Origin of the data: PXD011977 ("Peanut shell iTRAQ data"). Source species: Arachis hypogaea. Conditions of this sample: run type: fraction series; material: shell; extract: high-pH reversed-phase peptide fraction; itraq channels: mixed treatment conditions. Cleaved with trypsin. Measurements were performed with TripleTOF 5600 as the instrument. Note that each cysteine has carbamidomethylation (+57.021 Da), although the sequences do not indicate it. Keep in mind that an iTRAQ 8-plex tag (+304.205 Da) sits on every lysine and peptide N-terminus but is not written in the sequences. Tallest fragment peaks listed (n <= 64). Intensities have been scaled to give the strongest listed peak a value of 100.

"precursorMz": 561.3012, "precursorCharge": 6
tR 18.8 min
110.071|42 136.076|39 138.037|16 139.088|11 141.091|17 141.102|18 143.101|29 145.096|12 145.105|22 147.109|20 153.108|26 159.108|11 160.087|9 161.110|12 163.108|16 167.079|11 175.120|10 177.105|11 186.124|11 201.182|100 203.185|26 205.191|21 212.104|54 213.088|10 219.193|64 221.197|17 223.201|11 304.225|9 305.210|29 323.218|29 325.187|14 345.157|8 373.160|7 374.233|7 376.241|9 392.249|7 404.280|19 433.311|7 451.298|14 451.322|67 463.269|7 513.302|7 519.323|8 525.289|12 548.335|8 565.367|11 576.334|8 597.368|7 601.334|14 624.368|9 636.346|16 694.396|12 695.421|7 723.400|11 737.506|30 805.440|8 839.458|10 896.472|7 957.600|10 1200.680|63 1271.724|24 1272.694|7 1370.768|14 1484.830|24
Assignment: KYGQDAVNVGDEGGFAPNIQENK (probable)
Modifications: only the fixed ones; Elemental formula: C126[13C]21H232N39[15N]3O47; Calculated mass: 3361.7671 Da; Share of listed intensity explained: 30%; Bonds covered: 10 of 22
What each peak is: 451.32 = y1, 565.37 = y2, 694.40 = y3, 525.29 = y6++, 737.51 = b1, 957.60 = b3, 1200.68 = b5, 1271.72 = b6, 1370.77 = b7, 1484.83 = b8, 548.34 = y2-NH3, 805.44 = y4-NH3, 325.19 = internal PNI, 136.08 = imm Y, 305.21 = whole tag